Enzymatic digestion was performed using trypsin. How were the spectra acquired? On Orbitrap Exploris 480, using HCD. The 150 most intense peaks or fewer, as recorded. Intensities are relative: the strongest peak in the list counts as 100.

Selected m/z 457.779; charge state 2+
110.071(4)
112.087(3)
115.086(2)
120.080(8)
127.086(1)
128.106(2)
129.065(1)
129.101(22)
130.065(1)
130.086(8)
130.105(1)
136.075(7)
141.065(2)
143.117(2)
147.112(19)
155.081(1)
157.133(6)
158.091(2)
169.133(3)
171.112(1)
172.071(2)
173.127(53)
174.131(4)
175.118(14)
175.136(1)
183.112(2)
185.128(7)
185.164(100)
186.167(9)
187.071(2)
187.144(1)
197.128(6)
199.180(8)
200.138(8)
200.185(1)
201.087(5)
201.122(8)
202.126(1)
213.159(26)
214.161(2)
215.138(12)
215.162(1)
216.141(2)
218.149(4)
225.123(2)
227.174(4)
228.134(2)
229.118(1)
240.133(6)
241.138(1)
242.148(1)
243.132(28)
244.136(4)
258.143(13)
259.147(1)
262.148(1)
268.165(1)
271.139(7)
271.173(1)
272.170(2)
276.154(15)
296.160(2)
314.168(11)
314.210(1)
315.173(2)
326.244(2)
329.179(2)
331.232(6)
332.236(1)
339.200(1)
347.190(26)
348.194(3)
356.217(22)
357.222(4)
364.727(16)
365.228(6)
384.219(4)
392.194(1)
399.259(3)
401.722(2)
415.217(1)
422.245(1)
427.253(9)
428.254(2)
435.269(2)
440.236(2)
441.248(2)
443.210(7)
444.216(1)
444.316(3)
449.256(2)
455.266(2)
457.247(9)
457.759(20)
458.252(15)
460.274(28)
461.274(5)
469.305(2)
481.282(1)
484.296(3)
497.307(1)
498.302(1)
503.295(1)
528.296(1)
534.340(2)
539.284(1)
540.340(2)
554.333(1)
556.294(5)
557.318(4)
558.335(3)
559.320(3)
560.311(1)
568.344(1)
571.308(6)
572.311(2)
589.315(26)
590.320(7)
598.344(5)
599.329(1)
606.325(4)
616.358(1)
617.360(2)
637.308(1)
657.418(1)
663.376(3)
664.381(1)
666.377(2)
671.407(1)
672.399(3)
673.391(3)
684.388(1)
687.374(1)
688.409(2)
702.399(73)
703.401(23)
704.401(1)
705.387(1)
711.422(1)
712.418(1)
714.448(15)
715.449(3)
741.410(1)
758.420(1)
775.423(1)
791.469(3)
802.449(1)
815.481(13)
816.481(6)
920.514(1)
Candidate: VIIELAEK (0.99)
PTMs: none; Share of listed intensity explained: 61%; Bonds covered: 7 of 7; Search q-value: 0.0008
Peaks accounted for:
mz,ion
185.164,a2+
702.399,y6+
243.132,internal-IE
460.274,y4+
347.190,y3+
213.159,b2+
589.315,y5+
703.401,y6+ 13C
129.101,y1-H2O+
356.217,internal-IIE
147.112,y1+
276.154,y2+
815.481,y7+
258.143,y2-H2O+
215.138,internal-IE-CO
314.168,internal-ELA
427.253,internal-IELA
186.167,a2+ 13C
130.086,y1-NH3+
199.180,internal-II-CO
185.128,internal-LA
590.320,y5+ 13C
443.210,internal-ELAE
571.308,y5-H2O+
157.133,internal-LA-CO
816.481,y7+ 13C
461.274,y4+ 13C
201.087,internal-AE
227.174,internal-II
357.222,internal-IIE 13C
244.136,internal-IE 13C
348.194,y3+ 13C
315.173,internal-ELA 13C
428.254,internal-IELA 13C
214.161,b2+ 13C
572.311,y5-H2O+ 13C
296.160,internal-ELA-H2O
225.123,internal-IE-H2O
329.179,y3-H2O+
326.244,b3+
216.141,internal-IE-CO 13C
704.401,y6+ 13C2
130.105,y1-H2O+ 13C
684.388,y6-H2O+
200.185,internal-II-CO 13C
259.147,y2-H2O+ 13C
444.216,internal-ELAE 13C